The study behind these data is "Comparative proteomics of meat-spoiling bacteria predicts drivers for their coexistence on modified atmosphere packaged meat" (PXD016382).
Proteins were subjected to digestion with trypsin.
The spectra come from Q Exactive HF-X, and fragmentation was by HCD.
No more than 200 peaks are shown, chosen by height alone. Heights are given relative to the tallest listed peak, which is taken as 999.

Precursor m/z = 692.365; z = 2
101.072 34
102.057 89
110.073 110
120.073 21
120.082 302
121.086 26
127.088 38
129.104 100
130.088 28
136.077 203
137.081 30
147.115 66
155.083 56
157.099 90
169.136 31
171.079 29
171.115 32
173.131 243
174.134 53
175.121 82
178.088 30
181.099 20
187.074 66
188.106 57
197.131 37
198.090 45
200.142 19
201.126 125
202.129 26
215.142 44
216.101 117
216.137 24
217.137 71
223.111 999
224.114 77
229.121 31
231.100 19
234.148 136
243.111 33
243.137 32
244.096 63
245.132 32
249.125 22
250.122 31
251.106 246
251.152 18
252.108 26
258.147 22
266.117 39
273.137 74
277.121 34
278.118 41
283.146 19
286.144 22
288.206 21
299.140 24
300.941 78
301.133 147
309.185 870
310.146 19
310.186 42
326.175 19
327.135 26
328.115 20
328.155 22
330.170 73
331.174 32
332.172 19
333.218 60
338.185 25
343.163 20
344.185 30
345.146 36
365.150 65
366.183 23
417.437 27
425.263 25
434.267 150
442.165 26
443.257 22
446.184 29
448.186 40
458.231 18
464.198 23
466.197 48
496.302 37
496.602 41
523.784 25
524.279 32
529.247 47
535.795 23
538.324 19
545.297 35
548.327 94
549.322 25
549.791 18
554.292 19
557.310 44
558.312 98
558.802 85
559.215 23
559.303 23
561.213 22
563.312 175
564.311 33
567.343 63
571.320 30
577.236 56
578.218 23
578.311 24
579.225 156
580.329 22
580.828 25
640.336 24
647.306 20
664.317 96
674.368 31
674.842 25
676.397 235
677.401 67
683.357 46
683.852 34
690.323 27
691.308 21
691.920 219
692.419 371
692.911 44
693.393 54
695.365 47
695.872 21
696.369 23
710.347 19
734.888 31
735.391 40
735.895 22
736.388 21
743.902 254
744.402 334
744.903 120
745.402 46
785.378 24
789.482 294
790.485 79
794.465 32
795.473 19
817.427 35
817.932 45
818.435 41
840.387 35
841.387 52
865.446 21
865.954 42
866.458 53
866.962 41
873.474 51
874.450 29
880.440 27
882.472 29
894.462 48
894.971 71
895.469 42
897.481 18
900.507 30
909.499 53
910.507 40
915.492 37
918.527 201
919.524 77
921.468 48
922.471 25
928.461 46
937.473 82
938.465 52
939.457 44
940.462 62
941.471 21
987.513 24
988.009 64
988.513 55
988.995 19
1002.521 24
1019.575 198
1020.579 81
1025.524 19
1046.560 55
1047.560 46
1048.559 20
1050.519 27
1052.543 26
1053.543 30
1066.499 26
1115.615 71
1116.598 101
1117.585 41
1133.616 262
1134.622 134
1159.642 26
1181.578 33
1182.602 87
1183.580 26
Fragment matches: 147.115 = y1; 234.148 = y2; 333.218 = y3; 434.267 = y4; 563.312 = y5; 676.397 = y6; 789.482 = y7; 918.527 = y8; 1019.575 = y9; 1133.616 = y10; 251.106 = b2; 365.150 = b3; 466.197 = b4; 129.104 = y1-H2O; 130.088 = y1-NH3; 216.137 = y2-H2O; 545.297 = y5-H2O; 1115.615 = y10-H2O; 1116.598 = y10-NH3; 558.312 = y10-H2O 2+; 558.802 = y10-NH3 2+; 640.336 = y11-NH3 2+; 448.186 = b4-H2O; 577.236 = b5-H2O; 578.218 = b5-NH3; 690.323 = b6-H2O; 223.111 = a2; 683.357 = precursor-H2O 2+; 326.175 = internal TEL-H2O; 327.135 = internal NTE-H2O; 330.170 = internal ETV; 344.185 = internal TEL; 345.146 = internal NTE; 443.257 = internal LETV; 458.231 = internal NTEL; 102.057 = immonium E; 136.077 = immonium Y; 137.081 = immonium Y M+1; 224.114 = a2 M+1; 252.108 = b2 M+1; 331.174 = internal ETV M+1; 559.303 = y10-NH3 2+ M+1; 564.311 = y5 M+1; 677.401 = y6 M+1; 790.485 = y7 M+1; 919.524 = y8 M+1; 1020.579 = y9 M+1; 1134.622 = y10 M+1
First choice: SYNTELLETVSK [99%]
Modified residues: none
Formula: C60H98N14O23
Theoretical neutral mass: 1382.6929 Da
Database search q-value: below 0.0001
Observed mass: 1382.715 Da
Order not shown by the fragments: S1-Y2
Apparently also in the isolation window: VGEGPFPTELHDNIAAHIR, 3+, precursor 691.70. Ions: 157.099 = b2; 175.121 = y1; 286.144 = b3; 288.206 = y2; 343.163 = b4; 496.302 = y4; 567.343 = y5; 909.499 = y8; 1046.560 = y9; 1159.642 = y10